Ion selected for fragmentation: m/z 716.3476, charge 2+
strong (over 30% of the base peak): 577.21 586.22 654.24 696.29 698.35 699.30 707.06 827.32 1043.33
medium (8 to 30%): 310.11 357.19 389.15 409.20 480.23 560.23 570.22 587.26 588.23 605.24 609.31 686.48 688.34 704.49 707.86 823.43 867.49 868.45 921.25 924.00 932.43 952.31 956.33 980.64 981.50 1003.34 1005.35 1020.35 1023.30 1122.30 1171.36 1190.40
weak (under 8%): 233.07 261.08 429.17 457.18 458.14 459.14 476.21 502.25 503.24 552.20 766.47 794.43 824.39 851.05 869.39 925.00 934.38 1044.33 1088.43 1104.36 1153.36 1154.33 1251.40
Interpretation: FIQSEMSEAVER[Label:13C(6)]
Conf.: 99%
Mass error: -0.0 ppm
Cleavages seen: 10 of 11
Source protein: Protein PRRC2B (PRRC2B, Q5JSZ5)
Protein positions: 494-505
Organism: Homo sapiens
Precursor neutral mass: 1430.681 Da
Marked peaks: a2 = 233.07, b2 = 261.08, y2 = 310.11, b3 = 389.15, y3 = 409.20, b4-17 = 459.14, b4 = 476.21, y4 = 480.23, a5 or y10-18^2+ = 577.21, y10^2+ = 586.22, b5 = 605.24, y5 = 609.31, y6 = 696.29, precursor-18^2+ = 707.06, b7 = 823.43, y7 = 827.32, b8-18 = 934.38, b8 = 952.31, y8 = 956.33, b9-18 = 1005.35, b9 = 1023.30, y9 = 1043.33, y9 iso1 = 1044.33, b10-18 = 1104.36, b10 = 1122.30, y10 = 1171.36, b11 = 1251.40

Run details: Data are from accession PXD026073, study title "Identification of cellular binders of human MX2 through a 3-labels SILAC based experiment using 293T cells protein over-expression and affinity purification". Taxonomy: Homo sapiens. SILAC-labelled 293T cells transfected with tagged constructs; streptavidin affinity purification; pooled samples on SDS-PAGE, in-gel trypsin digestion; nanoLC C18 reversed phase, Orbitrap Velos Pro, data-dependent Top20 CID. Recorded for this sample: strain: 293T; material: cell lysate; extract: streptavidin affinity purification. The peptides come from proteins digested with trypsin. Instrument = LTQ Orbitrap Velos. Fragments were measured at unit resolution, so match them within 0.5 m/z.